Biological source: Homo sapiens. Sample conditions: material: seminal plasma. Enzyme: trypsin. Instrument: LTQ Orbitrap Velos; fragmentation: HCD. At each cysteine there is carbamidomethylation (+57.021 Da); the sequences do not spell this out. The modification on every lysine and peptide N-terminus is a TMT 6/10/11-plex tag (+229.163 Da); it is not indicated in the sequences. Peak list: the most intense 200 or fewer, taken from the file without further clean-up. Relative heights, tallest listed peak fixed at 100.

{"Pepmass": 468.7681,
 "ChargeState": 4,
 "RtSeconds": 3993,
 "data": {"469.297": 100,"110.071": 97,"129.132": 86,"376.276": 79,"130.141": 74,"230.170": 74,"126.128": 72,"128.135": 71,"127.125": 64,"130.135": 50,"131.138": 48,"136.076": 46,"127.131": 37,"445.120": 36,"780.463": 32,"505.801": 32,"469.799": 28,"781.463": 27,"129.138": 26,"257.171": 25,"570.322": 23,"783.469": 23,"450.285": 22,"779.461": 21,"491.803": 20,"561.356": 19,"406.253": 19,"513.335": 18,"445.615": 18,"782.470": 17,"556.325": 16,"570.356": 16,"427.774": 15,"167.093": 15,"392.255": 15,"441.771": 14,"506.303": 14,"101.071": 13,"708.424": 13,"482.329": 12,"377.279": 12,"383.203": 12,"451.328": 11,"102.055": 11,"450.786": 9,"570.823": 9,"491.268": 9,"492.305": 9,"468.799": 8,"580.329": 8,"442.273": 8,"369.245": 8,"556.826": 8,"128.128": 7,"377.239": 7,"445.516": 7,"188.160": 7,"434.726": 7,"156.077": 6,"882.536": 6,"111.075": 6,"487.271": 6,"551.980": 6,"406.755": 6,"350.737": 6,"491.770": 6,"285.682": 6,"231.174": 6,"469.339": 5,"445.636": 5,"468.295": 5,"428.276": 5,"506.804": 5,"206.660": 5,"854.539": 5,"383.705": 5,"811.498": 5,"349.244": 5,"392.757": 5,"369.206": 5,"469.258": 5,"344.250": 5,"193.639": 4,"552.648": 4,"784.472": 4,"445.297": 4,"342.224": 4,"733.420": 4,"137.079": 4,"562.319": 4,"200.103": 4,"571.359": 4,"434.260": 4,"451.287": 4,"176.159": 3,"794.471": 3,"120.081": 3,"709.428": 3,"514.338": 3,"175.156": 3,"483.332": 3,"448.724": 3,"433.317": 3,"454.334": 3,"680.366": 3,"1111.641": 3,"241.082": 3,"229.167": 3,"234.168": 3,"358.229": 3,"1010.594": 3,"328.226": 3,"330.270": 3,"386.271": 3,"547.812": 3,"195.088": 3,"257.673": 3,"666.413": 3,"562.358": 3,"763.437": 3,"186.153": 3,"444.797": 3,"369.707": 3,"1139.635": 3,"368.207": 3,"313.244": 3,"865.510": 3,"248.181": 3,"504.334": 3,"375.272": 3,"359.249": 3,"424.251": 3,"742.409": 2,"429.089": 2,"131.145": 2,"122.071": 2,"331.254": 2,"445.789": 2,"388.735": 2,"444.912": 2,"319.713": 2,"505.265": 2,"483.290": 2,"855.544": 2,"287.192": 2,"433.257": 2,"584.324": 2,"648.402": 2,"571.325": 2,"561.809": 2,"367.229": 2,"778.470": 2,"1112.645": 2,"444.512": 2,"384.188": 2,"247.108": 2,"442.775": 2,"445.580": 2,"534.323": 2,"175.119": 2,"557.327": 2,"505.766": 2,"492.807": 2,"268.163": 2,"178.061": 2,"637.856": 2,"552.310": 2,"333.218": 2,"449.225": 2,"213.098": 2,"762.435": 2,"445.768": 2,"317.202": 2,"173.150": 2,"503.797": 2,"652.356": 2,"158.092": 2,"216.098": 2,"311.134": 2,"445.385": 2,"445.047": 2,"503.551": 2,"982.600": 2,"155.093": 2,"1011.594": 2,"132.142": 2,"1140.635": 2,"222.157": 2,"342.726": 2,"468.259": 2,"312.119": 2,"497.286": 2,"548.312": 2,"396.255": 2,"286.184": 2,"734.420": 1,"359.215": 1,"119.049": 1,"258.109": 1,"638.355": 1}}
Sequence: RIPSQAQEYGHK
Match probability: 99%
Elemental formula: C77[13C]8H136N22[15N]2O23 | Monoisotopic mass: 1871.0419 Da | Mass error: +0.7 ppm | Cleavages seen: 9 of 11 | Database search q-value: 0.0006 | Protein's organism: Homo sapiens | Measured neutral mass: 1871.043 Da | Residues the ladder does not order: I2-S4
Matched peaks:
101.071  immonium Q
102.055  immonium E
110.071  immonium H
111.075  immonium H iso1
126.128  reporter ion
127.125  reporter ion
127.131  reporter ion
128.128  reporter ion
128.135  reporter ion
129.132  reporter ion
129.138  reporter ion
130.135  reporter ion
130.141  reporter ion
131.138  reporter ion
131.145  reporter ion
132.142  reporter ion iso1
136.076  immonium Y
137.079  immonium Y iso1
167.093  internal-GH-CO
193.639  b1++
195.088  internal-GH
200.103  internal-QA
216.098  internal-SQ
230.170  cleaved tag
231.174  cleaved tag iso1
257.171  y2++
257.673  y2++ iso1
258.109  internal-QE
285.682  y3++
286.184  y3++ iso1
333.218  b4-H2O++
342.224  b4++
342.726  b4++ iso1
359.249  y1-NH3
376.276  y1
377.279  y1 iso1
384.188  internal-PSQA
386.271  b1
406.253  b5++
406.755  b5++ iso1
433.257  b6-NH3++
441.771  b6++
442.273  b6++ iso1
442.775  b6++ iso2
482.329  b2-NH3
483.332  b2-NH3 iso1
497.286  b7-NH3++
505.801  b7++
506.303  b7++ iso1
506.804  b7++ iso2
513.335  y2
514.338  y2 iso1
561.809  b8-NH3++
570.322  b8++
570.356  y3
570.823  b8++ iso1
571.325  b8++ iso2
571.359  y3 iso1
666.413  b4-NH3
680.366  b10++
733.420  y4
734.420  y4 iso1
794.471  b5-NH3
811.498  b5
854.539  a6
855.544  a6 iso1
865.510  b6-NH3
882.536  b6
982.600  a7
1010.594  b7
1011.594  b7 iso1
1111.641  a8
1112.645  a8 iso1
1139.635  b8
1140.635  b8 iso1